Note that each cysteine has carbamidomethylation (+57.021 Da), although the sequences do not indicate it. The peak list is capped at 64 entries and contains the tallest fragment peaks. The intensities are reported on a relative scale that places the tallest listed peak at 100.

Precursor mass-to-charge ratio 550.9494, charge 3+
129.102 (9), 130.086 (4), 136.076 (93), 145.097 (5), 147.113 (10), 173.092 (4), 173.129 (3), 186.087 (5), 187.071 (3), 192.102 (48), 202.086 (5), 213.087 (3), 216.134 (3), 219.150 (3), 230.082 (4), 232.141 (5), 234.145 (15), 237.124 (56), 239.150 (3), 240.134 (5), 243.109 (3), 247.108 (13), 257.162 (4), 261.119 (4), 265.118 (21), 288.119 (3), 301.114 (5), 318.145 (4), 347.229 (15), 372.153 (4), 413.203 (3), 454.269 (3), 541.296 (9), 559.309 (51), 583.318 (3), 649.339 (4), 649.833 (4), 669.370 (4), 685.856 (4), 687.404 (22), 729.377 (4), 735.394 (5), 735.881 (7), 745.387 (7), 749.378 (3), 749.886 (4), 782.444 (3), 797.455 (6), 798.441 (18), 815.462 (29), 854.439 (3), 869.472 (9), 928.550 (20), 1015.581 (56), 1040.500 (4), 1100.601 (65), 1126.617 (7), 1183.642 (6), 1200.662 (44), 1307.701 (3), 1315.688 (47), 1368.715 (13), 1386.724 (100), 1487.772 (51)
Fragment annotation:
147.113  y1
234.145  y2
347.229  y3
559.309  y5
687.404  y6
815.462  y7
928.550  y8
1015.581  y9
1200.662  y11
1315.688  y12
1386.724  y13
1487.772  y14
265.118  b2
129.102  y1-18
130.086  y1-17
216.134  y2-18
541.296  y5-18
797.455  y7-18
798.441  y7-17
1126.617  y10-17
1183.642  y11-17
649.339  y12-18(2+)
649.833  y12-17(2+)
1368.715  y13-18
735.881  y14-17(2+)
247.108  b2-18
318.145  b3-18
237.124  a2
145.097  internal TA-28
173.092  internal TA
186.087  internal GQ
187.071  internal AD
213.087  internal PD
257.162  internal QK
288.119  internal TAD
301.114  internal DGQ
372.153  internal ADGQ
413.203  internal PDLS
454.269  internal KPDL
136.076  immonium Y
Peptide: YTADGQSIQKPDLSK (99%)
Mods: none
Explained intensity: 79%
Cleavages seen: 12 of 14
Protein's organism: Trichoplusia ni
Measured neutral mass: 1649.826 Da
Order taken from the database: G5-Q6, P11-D12

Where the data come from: Species in the dataset: Spodoptera frugiperda and Trichoplusia ni. Sample conditions: strain: High Five; material: cells; extract: tryptic peptides, high pH reversed-phase prefractionated; method: MaxQuant Andromeda peak list, HCD FTMS. Enzymatic digestion was performed using trypsin. The software merged each recognised isotope cluster into one peak at charge 1.